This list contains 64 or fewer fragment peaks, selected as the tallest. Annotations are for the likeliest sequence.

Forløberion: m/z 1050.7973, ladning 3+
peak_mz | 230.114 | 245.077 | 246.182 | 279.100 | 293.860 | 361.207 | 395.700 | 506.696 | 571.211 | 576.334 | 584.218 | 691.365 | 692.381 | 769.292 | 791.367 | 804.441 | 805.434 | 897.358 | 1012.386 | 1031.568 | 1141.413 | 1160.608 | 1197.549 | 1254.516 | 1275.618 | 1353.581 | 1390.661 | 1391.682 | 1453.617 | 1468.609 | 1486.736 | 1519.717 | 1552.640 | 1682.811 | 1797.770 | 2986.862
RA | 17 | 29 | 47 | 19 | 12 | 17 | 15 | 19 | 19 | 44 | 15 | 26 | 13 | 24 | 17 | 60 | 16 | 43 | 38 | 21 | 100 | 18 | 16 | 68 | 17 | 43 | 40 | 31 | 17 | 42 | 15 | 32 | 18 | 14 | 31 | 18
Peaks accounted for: 246.18 is y2, 361.21 is y3, 576.33 is y5, 691.37 is y6, 804.44 is y7, 1031.57 is y9, 1160.61 is y10, 1275.62 is y11, 1390.66 is y12, 1519.72 is y13, 1797.77 is y15, 584.22 is b5, 769.29 is b7, 897.36 is b8, 1012.39 is b9, 506.70 is b9++, 1141.41 is b10, 571.21 is b10++, 1254.52 is b11, 1353.58 is b12, 1468.61 is b13, 245.08 is int DE, 279.10 is int DY
Peptide candidates: {"(+42.01)-ASMDHNAQDELVDYEDDENILDSKDVK": "very strong, 99%"}
Monoisotopic mass: 3149.3619 Da
Matched intensity: 79%

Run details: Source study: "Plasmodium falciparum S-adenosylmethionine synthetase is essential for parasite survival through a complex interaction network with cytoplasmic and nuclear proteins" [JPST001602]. Sample conditions: organism: Plasmodium falciparum; strain: NF54; extract: streptavidin pull-down of biotinylated proteins; method: nanoLC-MS/MS Orbitrap Exploris 480 DDA positive mode. Peptides were generated by digestion with trypsin. Dissociation method: HCD.